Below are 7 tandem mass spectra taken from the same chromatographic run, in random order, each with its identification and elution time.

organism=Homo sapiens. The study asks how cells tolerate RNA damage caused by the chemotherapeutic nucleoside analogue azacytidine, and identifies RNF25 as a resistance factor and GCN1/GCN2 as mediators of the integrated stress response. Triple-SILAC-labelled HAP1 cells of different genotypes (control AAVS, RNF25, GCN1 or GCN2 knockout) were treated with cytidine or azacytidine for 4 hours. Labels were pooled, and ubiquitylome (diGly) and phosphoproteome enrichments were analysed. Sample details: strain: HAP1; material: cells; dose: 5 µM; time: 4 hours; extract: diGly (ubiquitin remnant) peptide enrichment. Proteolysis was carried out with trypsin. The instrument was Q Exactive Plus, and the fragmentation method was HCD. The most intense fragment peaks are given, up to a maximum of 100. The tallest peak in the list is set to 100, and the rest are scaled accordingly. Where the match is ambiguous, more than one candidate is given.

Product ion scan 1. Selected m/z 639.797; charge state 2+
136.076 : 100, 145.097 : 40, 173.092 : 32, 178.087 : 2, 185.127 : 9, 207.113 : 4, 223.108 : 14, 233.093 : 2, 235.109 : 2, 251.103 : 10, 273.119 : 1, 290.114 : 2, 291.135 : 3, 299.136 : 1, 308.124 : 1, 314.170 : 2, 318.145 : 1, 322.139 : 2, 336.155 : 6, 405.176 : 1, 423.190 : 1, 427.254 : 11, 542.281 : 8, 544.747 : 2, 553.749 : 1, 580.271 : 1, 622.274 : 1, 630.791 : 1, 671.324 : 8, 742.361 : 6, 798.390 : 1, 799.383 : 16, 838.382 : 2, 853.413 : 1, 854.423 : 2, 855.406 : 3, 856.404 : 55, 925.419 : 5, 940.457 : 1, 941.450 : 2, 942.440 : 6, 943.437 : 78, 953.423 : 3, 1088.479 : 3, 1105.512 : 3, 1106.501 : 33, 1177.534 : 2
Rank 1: TAYSGGAEDLER(+10.01)
Confidence in the match: very strong
Peaks accounted for:
Imm-Y 136.076
a2 145.097
b2 173.092
y1 185.127
int(AY-CO) 207.113
int(YS-CO) 223.108
int(YS-H2O) 233.093
int(AY) 235.109
int(YS) 251.103
int(SGGA) 273.119
int(YSG-H2O) 290.114
int(YSG) 308.124
y2 314.170
b3-H2O 318.145
int(AYS) 322.139
b3 336.155
b4-H2O 405.176
b4 423.190
y3 427.254
y4 542.281
y10-H2O^2 544.747
y10^2 553.749
y11-H2O^2 580.271
precursor-H2O^2 630.791
y5 671.324
y6 742.361
y7 799.383
y8 856.404
y9-H2O 925.419
y9 943.437
y10-H2O 1088.479
y10 1106.501
y11 1177.534
tR = 30.4 min

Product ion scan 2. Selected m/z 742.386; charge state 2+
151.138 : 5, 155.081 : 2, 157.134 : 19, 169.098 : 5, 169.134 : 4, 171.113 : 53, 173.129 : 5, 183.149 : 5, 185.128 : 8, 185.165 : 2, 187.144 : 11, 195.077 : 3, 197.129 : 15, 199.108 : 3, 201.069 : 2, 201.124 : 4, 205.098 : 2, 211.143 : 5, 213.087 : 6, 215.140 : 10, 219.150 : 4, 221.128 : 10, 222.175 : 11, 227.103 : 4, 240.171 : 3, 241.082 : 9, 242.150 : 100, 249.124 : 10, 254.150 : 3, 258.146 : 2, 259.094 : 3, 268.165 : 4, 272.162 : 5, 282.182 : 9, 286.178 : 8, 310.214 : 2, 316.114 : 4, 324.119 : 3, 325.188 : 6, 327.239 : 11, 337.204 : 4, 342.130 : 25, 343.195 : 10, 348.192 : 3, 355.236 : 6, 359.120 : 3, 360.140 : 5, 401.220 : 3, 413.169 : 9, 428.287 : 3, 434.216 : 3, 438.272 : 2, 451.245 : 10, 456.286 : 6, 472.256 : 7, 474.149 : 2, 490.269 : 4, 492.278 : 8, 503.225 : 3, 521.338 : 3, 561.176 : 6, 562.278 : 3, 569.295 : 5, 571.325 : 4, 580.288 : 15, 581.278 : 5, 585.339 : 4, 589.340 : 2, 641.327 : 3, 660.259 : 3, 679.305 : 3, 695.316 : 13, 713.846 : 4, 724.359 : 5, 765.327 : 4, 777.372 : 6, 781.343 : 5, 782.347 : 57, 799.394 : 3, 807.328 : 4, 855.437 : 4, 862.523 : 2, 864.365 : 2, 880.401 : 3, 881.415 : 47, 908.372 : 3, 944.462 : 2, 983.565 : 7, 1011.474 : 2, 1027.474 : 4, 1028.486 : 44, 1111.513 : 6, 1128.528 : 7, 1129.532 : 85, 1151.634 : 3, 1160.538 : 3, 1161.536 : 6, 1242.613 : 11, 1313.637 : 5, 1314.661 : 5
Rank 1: GLAITFVSDENDAK(+4.03)
Confidence in the match: very strong
Peaks accounted for:
y1 151.138
int(LA-CO) 157.134
b2 171.113
int(LA) 185.128
int(IT-CO) 187.144
int(IT-H2O) 197.129
int(IT) 215.140
int(TF-CO) 221.128
y2 222.175
b3 242.150
int(TF) 249.124
int(AIT-H2O) 268.165
int(AIT) 286.178
a4 327.239
y3 337.204
int(TFV) 348.192
b4 355.236
int(DEN) 359.120
a5 428.287
y4-NH3 434.216
b5-H2O 438.272
y4 451.245
b5 456.286
int(DEND) 474.149
y5-H2O 562.278
y5 580.288
b6-H2O 585.339
y6 695.316
y7-NH3 765.327
y7 782.347
y8 881.415
y9 1028.486
y10-H2O 1111.513
y10 1129.532
y11 1242.613
tR = 57.0 min

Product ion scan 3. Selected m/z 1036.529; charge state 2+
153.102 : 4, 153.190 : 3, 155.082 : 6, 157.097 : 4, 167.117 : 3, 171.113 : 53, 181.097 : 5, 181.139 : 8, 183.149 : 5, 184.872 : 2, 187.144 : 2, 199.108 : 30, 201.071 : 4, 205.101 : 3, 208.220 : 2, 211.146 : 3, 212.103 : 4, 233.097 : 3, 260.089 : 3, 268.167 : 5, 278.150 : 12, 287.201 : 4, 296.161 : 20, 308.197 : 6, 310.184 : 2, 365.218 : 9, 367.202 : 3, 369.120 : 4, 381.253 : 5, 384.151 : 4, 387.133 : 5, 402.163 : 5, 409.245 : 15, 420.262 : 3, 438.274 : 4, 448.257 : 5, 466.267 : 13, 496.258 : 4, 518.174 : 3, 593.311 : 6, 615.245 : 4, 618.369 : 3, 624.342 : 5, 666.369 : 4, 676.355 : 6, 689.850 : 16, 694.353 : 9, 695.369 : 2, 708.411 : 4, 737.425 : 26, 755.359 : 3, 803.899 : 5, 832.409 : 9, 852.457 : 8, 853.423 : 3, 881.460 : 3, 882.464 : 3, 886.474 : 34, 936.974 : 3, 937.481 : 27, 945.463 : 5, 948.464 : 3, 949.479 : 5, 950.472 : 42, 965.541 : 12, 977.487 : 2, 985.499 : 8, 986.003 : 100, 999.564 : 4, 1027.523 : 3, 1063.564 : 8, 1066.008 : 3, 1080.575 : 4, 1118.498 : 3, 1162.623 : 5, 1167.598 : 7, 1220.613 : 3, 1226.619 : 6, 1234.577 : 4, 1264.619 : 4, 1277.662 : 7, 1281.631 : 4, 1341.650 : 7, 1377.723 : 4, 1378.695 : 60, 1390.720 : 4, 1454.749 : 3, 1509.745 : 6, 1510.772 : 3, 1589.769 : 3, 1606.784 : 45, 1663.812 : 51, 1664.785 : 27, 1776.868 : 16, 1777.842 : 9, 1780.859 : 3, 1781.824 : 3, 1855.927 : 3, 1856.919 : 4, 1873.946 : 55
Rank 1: TPPLGPMPNSDIDLSNLER(+6.02)
Confidence in the match: very strong
Peaks accounted for:
int(GP) 155.082
a2 171.113
b2-H2O 181.097
y1 181.139
int(PL-CO) 183.149
b2 199.108
int(PL) 211.146
int(PN) 212.103
a3 268.167
b3-H2O 278.150
b3 296.161
int(PPL) 308.197
y2 310.184
int(PPLG) 365.218
a4 381.253
b4 409.245
a5 438.274
b5-H2O 448.257
b5 466.267
int(PLGPM) 496.258
int(PPLGPM) 593.311
y5 624.342
a7 666.369
b7-H2O 676.355
y12^2 689.850
b7 694.353
y6 737.425
y14^2 803.899
y15^2 832.409
y7 852.457
y17^2 937.481
y8 965.541
y18-NH3^2 977.487
y18^2 986.003
precursor-H2O^2 1027.523
y9 1080.575
y10 1167.598
b12 1220.613
y11-NH3 1264.619
y11 1281.631
y12 1378.695
y13 1509.745
y14-NH3 1589.769
y14 1606.784
y15 1663.812
y17-H2O 1855.927
y17-NH3 1856.919
y17 1873.946
tR = 67.4 min

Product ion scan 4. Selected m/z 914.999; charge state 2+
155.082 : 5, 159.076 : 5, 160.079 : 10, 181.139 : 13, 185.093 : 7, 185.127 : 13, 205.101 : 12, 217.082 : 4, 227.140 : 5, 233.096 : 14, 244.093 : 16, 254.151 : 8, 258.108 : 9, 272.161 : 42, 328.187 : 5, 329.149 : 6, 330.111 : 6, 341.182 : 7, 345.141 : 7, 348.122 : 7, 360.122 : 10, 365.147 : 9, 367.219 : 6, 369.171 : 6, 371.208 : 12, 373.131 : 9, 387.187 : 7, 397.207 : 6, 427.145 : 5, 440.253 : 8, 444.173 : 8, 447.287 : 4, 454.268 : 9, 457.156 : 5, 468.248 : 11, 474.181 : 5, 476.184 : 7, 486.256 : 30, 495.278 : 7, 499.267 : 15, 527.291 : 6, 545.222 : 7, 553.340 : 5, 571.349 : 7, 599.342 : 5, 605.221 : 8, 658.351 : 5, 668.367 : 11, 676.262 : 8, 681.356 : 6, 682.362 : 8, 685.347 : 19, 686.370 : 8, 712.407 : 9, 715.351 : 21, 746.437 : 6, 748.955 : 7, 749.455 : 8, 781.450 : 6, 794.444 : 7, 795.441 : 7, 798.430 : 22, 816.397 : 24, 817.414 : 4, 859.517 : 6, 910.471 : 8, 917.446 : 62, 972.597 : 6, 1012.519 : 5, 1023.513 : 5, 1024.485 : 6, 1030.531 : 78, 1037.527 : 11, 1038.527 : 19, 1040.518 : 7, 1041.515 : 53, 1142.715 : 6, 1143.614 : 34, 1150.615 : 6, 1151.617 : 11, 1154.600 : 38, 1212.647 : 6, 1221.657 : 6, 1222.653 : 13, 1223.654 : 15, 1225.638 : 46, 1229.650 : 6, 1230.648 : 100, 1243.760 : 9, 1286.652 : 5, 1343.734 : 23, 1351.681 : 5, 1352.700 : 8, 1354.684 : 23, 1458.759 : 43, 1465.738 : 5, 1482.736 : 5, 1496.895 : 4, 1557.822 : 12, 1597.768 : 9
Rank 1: TGIVDISILTTGMSATSR(+6.02)
Confidence in the match: very strong
Peaks accounted for:
b2 159.076
y1 181.139
b3-H2O 254.151
b3 272.161
int(IVD) 328.187
y4 440.253
b5-H2O 468.248
b5 486.256
y5 527.291
a6 571.349
b6 599.342
b7-H2O 668.367
b7 686.370
y7 715.351
b8-H2O 781.450
y8 816.397
y9 917.446
y10-H2O 1012.519
y10 1030.531
y11 1143.614
y12 1230.648
y13 1343.734
y14 1458.759
y15 1557.822
tR = 76.2 min

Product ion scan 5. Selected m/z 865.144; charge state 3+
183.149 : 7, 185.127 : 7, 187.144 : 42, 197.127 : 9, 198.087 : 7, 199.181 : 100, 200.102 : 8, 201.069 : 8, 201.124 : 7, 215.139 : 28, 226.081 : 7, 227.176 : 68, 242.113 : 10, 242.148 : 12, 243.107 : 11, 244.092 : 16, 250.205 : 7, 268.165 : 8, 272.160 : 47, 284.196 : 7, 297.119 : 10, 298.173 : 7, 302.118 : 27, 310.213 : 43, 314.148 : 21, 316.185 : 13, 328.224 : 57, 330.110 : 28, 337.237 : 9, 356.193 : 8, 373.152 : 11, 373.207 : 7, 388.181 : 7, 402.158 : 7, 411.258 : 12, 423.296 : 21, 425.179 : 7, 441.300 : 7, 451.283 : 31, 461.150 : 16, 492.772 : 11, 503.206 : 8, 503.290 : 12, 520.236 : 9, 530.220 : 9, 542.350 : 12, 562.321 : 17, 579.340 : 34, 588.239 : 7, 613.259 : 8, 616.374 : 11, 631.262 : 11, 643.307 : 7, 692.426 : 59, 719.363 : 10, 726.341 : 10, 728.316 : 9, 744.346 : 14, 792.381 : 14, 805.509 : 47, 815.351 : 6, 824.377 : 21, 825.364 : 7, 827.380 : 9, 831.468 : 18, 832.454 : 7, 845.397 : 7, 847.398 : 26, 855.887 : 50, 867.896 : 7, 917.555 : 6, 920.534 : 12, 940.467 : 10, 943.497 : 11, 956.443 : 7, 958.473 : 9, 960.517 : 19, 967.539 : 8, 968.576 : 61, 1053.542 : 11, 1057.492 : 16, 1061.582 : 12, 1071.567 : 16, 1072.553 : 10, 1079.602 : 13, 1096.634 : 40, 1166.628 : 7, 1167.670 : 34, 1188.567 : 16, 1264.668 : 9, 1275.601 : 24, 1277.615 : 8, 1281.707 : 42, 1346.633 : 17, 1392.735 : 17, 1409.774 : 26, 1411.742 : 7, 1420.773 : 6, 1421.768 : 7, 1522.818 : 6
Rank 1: IITITGTQDQIQNAQYLLQNSVK(+4.03)
Confidence in the match: very strong
Peaks accounted for:
int(IT-CO) 187.144
int(IT-H2O) 197.127
a2 199.181
int(AQ) 200.102
int(IT) 215.139
b2 227.176
int(QI) 242.148
int(QN) 243.107
int(QD) 244.092
y2 250.205
int(ITG) 272.160
b3-H2O 310.213
int(QNA) 314.148
int(TIT) 316.185
b3 328.224
y3 337.237
int(IQN) 356.193
int(TITG) 373.207
int(TGTQ) 388.181
b4-H2O 423.296
b4 441.300
y4 451.283
b5 542.350
y5-NH3 562.321
y5 579.340
y6 692.426
y7 805.509
b9 943.497
y8 968.576
b10-H2O 1053.542
b10 1071.567
y9-NH3 1079.602
y9 1096.634
b11-H2O 1166.628
y10 1167.670
y11-NH3 1264.668
y11 1281.707
y12-NH3 1392.735
y12 1409.774
tR = 73.8 min

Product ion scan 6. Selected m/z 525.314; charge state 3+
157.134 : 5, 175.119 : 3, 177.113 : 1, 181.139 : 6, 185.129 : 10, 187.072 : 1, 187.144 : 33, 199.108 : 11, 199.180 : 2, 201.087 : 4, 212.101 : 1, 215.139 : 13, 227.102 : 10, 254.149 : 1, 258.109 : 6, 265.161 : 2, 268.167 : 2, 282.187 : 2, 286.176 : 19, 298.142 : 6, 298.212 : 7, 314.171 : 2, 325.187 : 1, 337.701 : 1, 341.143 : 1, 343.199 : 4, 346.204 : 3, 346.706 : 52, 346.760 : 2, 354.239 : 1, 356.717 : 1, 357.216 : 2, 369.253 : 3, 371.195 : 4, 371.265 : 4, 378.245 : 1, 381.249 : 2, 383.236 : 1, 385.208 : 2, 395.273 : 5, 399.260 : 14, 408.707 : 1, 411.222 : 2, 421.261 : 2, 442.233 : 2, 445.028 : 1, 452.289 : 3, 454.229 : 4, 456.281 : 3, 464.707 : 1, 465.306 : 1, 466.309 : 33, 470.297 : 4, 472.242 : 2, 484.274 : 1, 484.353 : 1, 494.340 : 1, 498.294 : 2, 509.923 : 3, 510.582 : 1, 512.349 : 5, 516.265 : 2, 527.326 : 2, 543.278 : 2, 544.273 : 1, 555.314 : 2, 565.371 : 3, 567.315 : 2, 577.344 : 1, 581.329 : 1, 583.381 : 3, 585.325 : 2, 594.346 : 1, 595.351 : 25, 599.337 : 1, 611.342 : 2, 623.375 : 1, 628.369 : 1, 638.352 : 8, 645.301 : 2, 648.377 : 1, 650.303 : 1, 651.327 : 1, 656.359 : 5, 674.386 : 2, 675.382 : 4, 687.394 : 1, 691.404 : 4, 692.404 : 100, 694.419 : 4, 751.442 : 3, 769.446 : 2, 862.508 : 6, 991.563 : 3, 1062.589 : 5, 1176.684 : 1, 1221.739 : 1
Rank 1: TIAIIAEGIPEALTR(+6.02)
Confidence in the match: very strong
Peaks accounted for:
int(IA-CO) 157.134
y1 181.139
int(IA) 185.129
int(EG) 187.072
a2 187.144
int(PE-CO) 199.108
int(AE) 201.087
b2 215.139
int(PE) 227.102
int(AEG) 258.109
y2-NH3 265.161
b3-H2O 268.167
y2 282.187
b3 286.176
int(PEA) 298.142
int(IAI) 298.212
int(IAE) 314.171
y6-H2O^2 337.701
y6^2 346.706
int(AIIA) 369.253
int(IAEG) 371.195
a4 371.265
y3-NH3 378.245
b4-H2O 381.249
y3 395.273
b4 399.260
int(IPEA) 411.222
y4 466.309
a5 484.353
b5-H2O 494.340
b5 512.349
b6-H2O 565.371
y5-H2O 577.344
b6 583.381
y5 595.351
y6-NH3 675.382
y6 692.404
b7-H2O 694.419
b8-H2O 751.442
b8 769.446
y8 862.508
y10 1062.589
tR = 73.9 min

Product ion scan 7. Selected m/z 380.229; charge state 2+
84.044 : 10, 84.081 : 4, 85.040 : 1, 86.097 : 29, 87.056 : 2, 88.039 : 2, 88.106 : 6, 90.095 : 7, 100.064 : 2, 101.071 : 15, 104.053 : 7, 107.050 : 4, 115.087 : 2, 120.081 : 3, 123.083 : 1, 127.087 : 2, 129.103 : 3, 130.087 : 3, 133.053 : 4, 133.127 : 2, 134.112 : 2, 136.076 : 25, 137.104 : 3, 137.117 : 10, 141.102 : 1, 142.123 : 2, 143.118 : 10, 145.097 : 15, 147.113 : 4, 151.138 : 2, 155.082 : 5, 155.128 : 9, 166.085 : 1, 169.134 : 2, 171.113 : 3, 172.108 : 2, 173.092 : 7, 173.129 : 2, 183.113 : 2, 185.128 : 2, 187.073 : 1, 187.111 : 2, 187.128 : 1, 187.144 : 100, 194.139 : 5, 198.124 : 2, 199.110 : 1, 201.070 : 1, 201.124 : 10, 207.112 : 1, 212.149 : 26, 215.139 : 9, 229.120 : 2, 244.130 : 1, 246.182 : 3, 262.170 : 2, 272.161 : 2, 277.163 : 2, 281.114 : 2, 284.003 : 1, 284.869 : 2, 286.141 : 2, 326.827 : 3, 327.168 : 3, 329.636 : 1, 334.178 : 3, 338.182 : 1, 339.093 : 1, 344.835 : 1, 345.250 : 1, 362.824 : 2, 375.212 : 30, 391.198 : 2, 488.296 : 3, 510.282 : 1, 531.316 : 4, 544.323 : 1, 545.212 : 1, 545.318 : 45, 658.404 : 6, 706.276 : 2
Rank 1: TLGLYGK(+8.01)
Confidence in the match: strong
Competing matches: TLGIYGK(+8.01) (very weak)
Peaks accounted for for the first candidate:
Imm-L/I 86.097
Imm-Y 136.076
y1-H2O 137.117
int(LG-CO) 143.118
y1 155.128
int(LG) 171.113
a2 187.144
y2-H2O 194.139
y2 212.149
b2 215.139
b3 272.161
int(GLY) 334.178
y3 375.212
int(GLYG) 391.198
y4 488.296
y5 545.318
y6 658.404
tR = 36.0 min